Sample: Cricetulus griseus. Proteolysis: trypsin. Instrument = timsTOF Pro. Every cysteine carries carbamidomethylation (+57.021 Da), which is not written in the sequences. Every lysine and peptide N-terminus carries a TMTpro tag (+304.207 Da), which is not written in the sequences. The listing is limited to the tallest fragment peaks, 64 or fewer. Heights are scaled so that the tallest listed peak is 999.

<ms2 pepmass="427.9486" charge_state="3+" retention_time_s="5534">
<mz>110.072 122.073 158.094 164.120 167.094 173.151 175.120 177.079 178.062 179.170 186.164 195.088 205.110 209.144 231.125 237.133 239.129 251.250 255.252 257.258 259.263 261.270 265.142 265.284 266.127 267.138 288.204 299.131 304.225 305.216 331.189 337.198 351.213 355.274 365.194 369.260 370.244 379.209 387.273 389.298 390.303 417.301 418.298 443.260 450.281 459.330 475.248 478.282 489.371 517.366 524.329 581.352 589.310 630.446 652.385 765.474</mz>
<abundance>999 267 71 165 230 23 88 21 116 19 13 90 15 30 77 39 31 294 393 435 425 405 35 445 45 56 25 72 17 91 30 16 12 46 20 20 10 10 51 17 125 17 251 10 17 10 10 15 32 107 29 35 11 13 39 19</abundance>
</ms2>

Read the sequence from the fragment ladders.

A neutral mass of 1280.824 Da follows from the precursor at m/z 427.9486 with charge 3+.

y ions: C-terminus first, starting mass water plus a proton (19.018):
y1 175.120: +156.102 = R
y2 288.204: +113.084 = L/I
y3 387.273: +99.069 = V
y4 524.329: +137.056 = H
y5 581.352: +57.023 = G
y6 652.385: +71.033 = A
y7 765.474: +113.089 = L/I
End of the y ladder to MH+: 516.36 = a gap that could be L/I + V, after taking off the terminal +304.21

b ions read from the N-terminal end; the starting point is a proton (1.007):
b1 418.298: +417.291 = L/I with the terminal +304.21
b2 517.366: +99.068 = V
b3 630.446: +113.080 = L/I

Spectrum assigned to LVIAGHVLR (calc. 1280.825 Da). Telling L from I takes more than these masses.

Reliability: 0.99
Assigned peaks: immonium H 110.07, y1-NH3 158.09, y1 175.12, int AGH 266.13, y2 288.20, cleaved tag 305.22, int AGHV 365.19, y3-H2O 369.26, y3-NH3 370.24, int IAGH 379.21, y3 387.27, a1 390.30, b1 418.30, a2 489.37, b2 517.37, y4 524.33, y5 581.35, b3 630.45, y6 652.39, y7 765.47